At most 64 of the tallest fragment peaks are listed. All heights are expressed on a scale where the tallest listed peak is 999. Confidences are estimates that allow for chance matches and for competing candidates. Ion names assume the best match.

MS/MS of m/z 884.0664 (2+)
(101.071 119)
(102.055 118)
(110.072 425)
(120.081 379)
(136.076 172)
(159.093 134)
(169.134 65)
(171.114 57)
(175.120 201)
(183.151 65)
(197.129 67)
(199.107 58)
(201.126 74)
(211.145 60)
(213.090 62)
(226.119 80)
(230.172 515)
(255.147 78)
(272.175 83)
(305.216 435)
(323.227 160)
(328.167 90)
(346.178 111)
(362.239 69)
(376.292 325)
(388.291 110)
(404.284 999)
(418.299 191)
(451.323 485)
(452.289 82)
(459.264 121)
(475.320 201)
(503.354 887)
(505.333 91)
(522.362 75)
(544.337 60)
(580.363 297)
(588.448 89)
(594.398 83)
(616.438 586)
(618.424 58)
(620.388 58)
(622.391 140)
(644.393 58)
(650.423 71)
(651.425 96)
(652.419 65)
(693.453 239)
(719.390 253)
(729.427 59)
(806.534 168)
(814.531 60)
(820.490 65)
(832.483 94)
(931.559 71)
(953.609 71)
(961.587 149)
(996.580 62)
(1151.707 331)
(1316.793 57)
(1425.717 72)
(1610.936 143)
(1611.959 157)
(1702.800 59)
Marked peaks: 451.323 is y1 +K(tmtpro), 580.363 is y2 +E, 693.453 is y3 +L, 806.534 is y4 +I, 953.609 is y5 +F, 1151.707 is y7 +PT, 404.284 is b1 +(tmtpro)-V, 503.354 is b2 +V, 616.438 is b3 +L, 814.531 is b5 +PT, 376.292 is a1, 588.448 is a3, 171.114 is PT-CO internal, 183.151 is LP-CO internal, 199.107 is PT internal, 211.145 is LP internal, 328.167 is PTF-H2O internal, 346.178 is PTF internal, 459.264 is LPTF internal, 102.055 is Imm-E, 120.081 is Imm-F, 305.216 is whole tag
Best match: (tmtpro)-VVLPTFILEK(tmtpro) (very likely)
Mods: a TMTpro tag on the N-terminus and a TMTpro tag on K10
Molecular formula: C73[13C]14H145N13[15N]4O20
Error: -1.2 ppm
Intensity explained: 55%
Observed mass: 1766.118 Da

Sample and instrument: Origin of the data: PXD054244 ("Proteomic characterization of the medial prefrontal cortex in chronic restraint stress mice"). The sample under study is from Mus musculus. Recorded for this sample: material: medial prefrontal cortex. Proteolytic enzyme: trypsin. MS/MS acquired on Orbitrap Fusion Lumos.